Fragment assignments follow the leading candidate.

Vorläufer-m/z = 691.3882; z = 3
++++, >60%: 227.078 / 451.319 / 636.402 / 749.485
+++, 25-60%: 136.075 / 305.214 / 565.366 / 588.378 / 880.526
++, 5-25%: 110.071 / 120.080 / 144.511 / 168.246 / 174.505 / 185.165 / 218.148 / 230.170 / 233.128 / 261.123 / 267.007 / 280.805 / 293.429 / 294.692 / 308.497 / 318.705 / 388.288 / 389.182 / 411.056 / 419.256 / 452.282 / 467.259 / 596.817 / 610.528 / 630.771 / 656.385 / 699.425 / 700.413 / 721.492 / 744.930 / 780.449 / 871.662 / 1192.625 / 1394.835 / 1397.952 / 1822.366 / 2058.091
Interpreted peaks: 451.319 is y1 | 588.378 is y2 | 294.692 is y2++ | 1192.625 is y7 | 596.817 is y7++ | 452.282 is b1 | 565.366 is b2 | 636.402 is b3 | 749.485 is b4 | 880.526 is b5 | 721.492 is a4 | 233.128 is int PY-CO | 261.123 is int PY | 110.071 is H immonium | 120.080 is F immonium | 136.075 is Y immonium | 305.214 is tag ion
Candidate sequences: {"[TMTpro]-FLALMPYTDQHK[TMTpro]": 0.99}
Modified residues: a TMTpro tag on the N-terminus and a TMTpro tag on K12
Elemental formula: C84[13C]14H152N18[15N]4O24S
Calculated mass: 2071.1422 Da
Error: +0.3 ppm
Share of listed intensity explained: 63%
Bonds covered: 7 of 11
Measured neutral mass: 2071.143 Da

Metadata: The proteins had been digested by trypsin. Mass spectrometer used: Orbitrap Exploris 480. Fragments with a clear isotope pattern were recalculated as singly charged ions.